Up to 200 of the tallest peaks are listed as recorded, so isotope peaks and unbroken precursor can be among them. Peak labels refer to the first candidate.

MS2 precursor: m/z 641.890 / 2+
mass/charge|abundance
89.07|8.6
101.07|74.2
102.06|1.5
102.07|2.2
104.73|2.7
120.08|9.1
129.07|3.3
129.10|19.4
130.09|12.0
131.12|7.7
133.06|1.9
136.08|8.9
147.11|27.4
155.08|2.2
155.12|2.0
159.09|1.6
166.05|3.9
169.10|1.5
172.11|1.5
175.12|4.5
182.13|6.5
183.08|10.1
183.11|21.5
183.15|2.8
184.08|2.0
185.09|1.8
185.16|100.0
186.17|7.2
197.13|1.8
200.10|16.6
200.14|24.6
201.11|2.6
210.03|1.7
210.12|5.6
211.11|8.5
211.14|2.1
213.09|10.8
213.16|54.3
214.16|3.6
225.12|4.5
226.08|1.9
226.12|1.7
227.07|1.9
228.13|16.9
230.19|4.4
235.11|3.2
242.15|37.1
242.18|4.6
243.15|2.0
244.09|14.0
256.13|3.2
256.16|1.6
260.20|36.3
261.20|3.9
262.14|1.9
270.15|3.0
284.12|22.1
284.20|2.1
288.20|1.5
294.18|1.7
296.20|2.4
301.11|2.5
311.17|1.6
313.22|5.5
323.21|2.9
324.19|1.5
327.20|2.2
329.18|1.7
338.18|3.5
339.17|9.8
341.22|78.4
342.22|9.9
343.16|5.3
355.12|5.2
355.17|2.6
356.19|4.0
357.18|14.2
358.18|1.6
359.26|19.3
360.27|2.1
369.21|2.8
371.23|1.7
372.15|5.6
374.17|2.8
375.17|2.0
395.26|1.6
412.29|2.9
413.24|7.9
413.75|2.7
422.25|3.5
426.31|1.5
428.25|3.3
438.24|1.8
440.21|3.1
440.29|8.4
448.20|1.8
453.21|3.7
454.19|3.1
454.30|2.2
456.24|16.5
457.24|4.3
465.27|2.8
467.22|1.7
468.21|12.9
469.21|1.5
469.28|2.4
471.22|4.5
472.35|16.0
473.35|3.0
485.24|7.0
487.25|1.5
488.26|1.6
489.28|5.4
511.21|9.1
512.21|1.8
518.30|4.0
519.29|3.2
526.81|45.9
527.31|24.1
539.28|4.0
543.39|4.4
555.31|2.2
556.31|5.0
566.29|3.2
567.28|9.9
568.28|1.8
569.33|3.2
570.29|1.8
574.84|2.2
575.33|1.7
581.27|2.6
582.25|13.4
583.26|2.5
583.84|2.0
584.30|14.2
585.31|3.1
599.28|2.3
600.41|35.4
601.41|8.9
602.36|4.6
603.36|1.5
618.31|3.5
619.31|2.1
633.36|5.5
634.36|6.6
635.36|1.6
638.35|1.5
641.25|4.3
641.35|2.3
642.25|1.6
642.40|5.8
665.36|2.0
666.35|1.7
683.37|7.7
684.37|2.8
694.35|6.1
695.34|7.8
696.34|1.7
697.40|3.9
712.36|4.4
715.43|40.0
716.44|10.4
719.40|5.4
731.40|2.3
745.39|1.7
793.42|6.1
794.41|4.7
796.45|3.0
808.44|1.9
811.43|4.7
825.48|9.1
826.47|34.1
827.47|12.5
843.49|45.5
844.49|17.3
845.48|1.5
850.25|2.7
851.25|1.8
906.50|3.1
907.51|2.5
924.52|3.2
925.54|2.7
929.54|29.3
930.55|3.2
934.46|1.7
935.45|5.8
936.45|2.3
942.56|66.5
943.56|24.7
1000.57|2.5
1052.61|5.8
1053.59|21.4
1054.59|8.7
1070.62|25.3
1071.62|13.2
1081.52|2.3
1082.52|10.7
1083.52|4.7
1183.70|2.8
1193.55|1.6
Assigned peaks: Q immonium at 101.07, Q immonium iso1 at 102.07, internal GA at 129.07, y1-H2O at 129.10, y1-NH3 at 130.09, y1 at 147.11, a2 at 185.16, a2 iso1 at 186.17, internal QV-CO at 200.14, b2 at 213.16, b2 iso1 at 214.16, internal QV at 228.13, internal LQ at 242.15, y2-H2O at 242.18, internal LQ iso1 at 243.15, internal QD at 244.09, y2 at 260.20, y2 iso1 at 261.20, internal ALV at 284.20, internal QDG at 301.11, a3 at 313.22, b3-H2O at 323.21, b3-NH3 at 324.19, b3 at 341.22, b3 iso1 at 342.22, internal VQD at 343.16, internal QVQ at 356.19, internal DGAL at 357.18, internal DGAL iso1 at 358.18, y3 at 359.26, y3 iso1 at 360.27, internal QDGA at 372.15, a4 at 412.29, y8-H2O++ at 413.24, y8-H2O++ iso1 at 413.75, y8++ at 422.25, b4 at 440.29, internal LQVQ at 469.28, internal QVQD at 471.22, y4 at 472.35, y4 iso1 at 473.35, y10-H2O++ at 526.81, y10-H2O++ iso1 at 527.31, y5 at 543.39, y11-NH3++ at 583.84, y6 at 600.41, y6 iso1 at 601.41, b6-H2O at 665.36, b6-NH3 at 666.35, b6 at 683.37, b6 iso1 at 684.37, y7 at 715.43, y7 iso1 at 716.44, b8-H2O at 793.42, b8-NH3 at 794.41, b8 at 811.43, y8-H2O at 825.48, y8-NH3 at 826.47, y8-NH3 iso1 at 827.47, y8 at 843.49, y8 iso1 at 844.49, b9-H2O at 906.50, b9-H2O iso1 at 907.51, b9 at 924.52, y9-NH3 at 925.54, y9 at 942.56, y9 iso1 at 943.56, y10-H2O at 1052.61, y10-NH3 at 1053.59, y10-NH3 iso1 at 1054.59, y10 at 1070.62, y10 iso1 at 1071.62, y11 at 1183.70
Call: VLQVQDGALVLK - 0.99
Modified residues: none
Monoisotopic mass: 1281.7656 Da
Share of listed intensity explained: 67%
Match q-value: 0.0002
Species: Segatella baroniae
Neutral mass: 1281.765 Da
Order taken from the database: none

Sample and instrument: The analysed material came from Segatella baroniae B14. Sample conditions: strain: B14; material: cells; medium: M2-B. Proteins were digested with trypsin. Setup: Q Exactive HF, HCD.